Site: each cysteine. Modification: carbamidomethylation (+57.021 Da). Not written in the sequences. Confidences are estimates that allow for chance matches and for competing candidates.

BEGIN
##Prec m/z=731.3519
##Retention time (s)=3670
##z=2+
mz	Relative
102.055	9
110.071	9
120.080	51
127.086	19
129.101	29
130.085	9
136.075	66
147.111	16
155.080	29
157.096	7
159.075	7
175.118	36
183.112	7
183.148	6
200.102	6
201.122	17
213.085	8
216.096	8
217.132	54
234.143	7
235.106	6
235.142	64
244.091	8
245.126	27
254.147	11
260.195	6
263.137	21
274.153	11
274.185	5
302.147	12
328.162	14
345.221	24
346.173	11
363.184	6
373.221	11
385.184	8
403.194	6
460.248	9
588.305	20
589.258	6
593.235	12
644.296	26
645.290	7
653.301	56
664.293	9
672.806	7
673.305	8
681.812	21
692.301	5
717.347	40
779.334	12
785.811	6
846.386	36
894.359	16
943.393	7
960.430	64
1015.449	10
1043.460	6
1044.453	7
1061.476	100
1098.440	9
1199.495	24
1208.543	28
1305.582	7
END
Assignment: VGPFTNEEQDAVR
ID confidence: high
PTMs: none
Calculated mass: 1460.6896 Da
Explained intensity: 66%
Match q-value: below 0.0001
Neutral mass: 1460.689 Da
Explained peaks:
imm(E): 102.055
imm(F): 120.080
GP-CO internal: 127.086
a2+: 129.101
GP internal: 155.080
b2+: 157.096
y1+: 175.118
TN internal: 216.096
PF-CO internal: 217.132
NE internal: 244.091
PF internal: 245.126
b3+: 254.147
y2+: 274.185
GPF internal: 302.147
PFT-H2O internal: 328.162
y3+: 345.221
PFT internal: 346.173
GPFT internal: 403.194
y4+: 460.248
y5+: 588.305
PFTNE internal: 589.258
y11-H2O++: 644.296
y11++: 653.301
y12-H2O++: 672.806
y12-NH3++: 673.305
y12++: 681.812
y6+: 717.347
y7+: 846.386
y8+: 960.430
y9-H2O+: 1043.460
y9-NH3+: 1044.453
y9+: 1061.476
y10+: 1208.543
Probable second peptide in the scan: YVTGFDSVDDESK/2 at m/z 731.32, with y1+ 147.111, y2+ 234.143, b2+ 263.137, y3+ 363.184, y5+ 593.235, y6+ 692.301, y7+ 779.334, y8+ 894.359, y11+ 1199.495

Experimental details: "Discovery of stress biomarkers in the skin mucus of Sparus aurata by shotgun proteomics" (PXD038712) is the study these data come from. Species of origin: Sparus aurata. Recorded for this sample: material: skin mucus; treatment: repeated net-handling. The digestion used trypsin. MS instrument: Q Exactive.